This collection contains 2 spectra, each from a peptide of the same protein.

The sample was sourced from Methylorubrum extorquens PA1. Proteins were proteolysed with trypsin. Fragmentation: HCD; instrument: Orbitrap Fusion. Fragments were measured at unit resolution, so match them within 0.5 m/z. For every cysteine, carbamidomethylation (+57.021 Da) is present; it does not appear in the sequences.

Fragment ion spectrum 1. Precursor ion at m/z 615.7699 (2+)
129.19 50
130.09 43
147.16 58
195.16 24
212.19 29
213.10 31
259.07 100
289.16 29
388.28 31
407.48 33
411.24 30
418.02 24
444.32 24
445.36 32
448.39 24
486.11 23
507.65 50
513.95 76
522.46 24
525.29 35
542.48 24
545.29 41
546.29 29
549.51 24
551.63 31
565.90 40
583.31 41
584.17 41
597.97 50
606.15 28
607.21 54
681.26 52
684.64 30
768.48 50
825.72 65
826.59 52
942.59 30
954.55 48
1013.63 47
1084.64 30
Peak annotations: y1 147.16; y3 411.24; y4 525.29; y6 681.26; y7 768.48; y9 954.55; y10++ 551.63; y1-H2O 129.19; y10-H2O++ 542.48; b2-H2O 259.07
Potential peptides:
- EM[Oxidation]EGSGVNTYK 99%

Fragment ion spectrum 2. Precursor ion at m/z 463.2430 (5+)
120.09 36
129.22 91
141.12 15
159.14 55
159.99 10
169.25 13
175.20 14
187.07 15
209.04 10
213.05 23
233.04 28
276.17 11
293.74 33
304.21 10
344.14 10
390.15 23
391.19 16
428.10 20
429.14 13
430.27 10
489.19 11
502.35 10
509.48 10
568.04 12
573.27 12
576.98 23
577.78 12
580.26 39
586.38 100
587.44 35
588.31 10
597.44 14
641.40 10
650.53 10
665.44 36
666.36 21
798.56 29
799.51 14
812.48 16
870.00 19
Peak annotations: y1 175.20; y3 390.15; y4 489.19; y5 586.38; y5++ 293.74; y7 798.56; y10++ 573.27; y11++ 641.40; y13+++ 509.48; y15+++ 580.26; b2 187.07; a2 159.14; b4 or y11+++ 428.10; imm(F) 120.09; y5 13C 587.44; y7 13C 799.51
Potential peptides:
- DAIKFPDMIHAFKPDPVTNR 99%

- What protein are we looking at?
  Catalase (katA, A0A1S1NVM4).

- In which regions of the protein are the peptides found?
  DAIKFPDMIHAFKPDPVTNR (143-162), EMEGSGVNTYK (197-207).

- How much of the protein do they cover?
  Coverage by residue: 31 of 530 (6%).